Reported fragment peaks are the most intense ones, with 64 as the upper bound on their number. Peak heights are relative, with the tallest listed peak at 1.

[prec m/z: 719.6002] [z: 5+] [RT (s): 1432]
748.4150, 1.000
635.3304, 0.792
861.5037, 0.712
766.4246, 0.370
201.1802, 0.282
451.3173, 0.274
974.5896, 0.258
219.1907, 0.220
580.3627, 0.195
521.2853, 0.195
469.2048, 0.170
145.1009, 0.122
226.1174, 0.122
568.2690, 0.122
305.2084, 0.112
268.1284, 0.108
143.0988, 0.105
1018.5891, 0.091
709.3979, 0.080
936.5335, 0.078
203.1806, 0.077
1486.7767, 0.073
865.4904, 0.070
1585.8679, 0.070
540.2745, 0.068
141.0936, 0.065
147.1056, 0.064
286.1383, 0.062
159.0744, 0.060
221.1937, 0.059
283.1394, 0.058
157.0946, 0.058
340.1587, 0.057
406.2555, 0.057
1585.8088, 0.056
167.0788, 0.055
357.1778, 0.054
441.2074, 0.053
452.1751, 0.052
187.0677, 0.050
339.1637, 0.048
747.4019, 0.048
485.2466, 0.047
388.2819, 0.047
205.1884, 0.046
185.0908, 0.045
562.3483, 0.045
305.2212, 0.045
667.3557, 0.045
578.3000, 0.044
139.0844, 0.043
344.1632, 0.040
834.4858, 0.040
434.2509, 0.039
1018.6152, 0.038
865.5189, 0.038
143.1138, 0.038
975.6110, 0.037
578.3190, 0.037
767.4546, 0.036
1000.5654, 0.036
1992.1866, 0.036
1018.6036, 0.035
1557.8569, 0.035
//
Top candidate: [iTRAQ8plex]-TDGGILLPSTAQTK[iTRAQ8plex]PQGGEVVAVGEEK[iTRAQ8plex] (near certain)
Molecular formula: C136[13C]21H265N40[15N]3O51
Monoisotopic mass: 3593.0080 Da
Share of listed intensity explained: 69%
Backbone bonds with an ion: 14 of 26
Observed mass: 3592.965 Da
Order not fixed by the main ion series: P8-K14, P15-V21
Peak assignments:
748.4150	b5
635.3304	b4
861.5037	b6
766.4246	y4
451.3173	y1
974.5896	b7
580.3627	y2
521.2853	b2
469.2048	int(PQGGE)
226.1174	int(PQ)
568.2690	int(PQGGEV)
268.1284	int(PST-H2O)
1018.5891	y7-NH3
709.3979	y3
936.5335	y6
865.4904	y5
1585.8679	y26-H2O(2+)
286.1383	int(PST)
283.1394	int(PQG)
340.1587	int(PQGG)
406.2555	b1
1585.8088	y13-NH3
357.1778	int(PSTA)
185.0908	int(PS)
562.3483	y2-H2O
578.3000	b3
1992.1866	b14

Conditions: The sample is from Arachis hypogaea. Sample conditions: run type: fraction series; material: shell; extract: high-pH reversed-phase peptide fraction; itraq channels: mixed treatment conditions. enzyme=trypsin. MS/MS acquired on TripleTOF 5600.